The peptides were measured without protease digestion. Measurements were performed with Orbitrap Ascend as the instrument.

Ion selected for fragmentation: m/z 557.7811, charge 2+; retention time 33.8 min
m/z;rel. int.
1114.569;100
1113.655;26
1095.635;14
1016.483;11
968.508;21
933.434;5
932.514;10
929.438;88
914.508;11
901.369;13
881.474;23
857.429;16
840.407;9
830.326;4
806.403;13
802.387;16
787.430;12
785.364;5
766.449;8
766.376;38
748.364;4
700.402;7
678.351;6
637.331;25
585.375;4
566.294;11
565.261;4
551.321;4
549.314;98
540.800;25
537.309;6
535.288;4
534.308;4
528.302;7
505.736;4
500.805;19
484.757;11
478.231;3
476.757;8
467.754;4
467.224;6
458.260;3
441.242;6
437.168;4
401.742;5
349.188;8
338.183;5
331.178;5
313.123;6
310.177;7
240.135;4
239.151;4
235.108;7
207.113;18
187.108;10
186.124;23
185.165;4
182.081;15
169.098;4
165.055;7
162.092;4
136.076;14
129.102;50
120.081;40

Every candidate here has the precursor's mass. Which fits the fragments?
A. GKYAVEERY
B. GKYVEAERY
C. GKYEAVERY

Choice C, GKYEAVERY.

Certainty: almost certain, 99%
Ion assignments:
y1 182.081
y2 338.183
y3 467.224
y4 566.294
y5 637.331
y6 766.376
y7 929.438
b2 186.124
b3 349.188
b4 478.231
y6-H2O 748.364
b2-NH3 169.098
b3-H2O 331.178
Imm-Y 136.076
Likely co-fragmented peptide: FSDSKIQKY (2+), giving b2 235.108, y2 310.177, b4 437.168, y4 551.321, b5 565.261, b6 678.351, y6 766.449, b7 806.403, y7 881.474, y8 968.508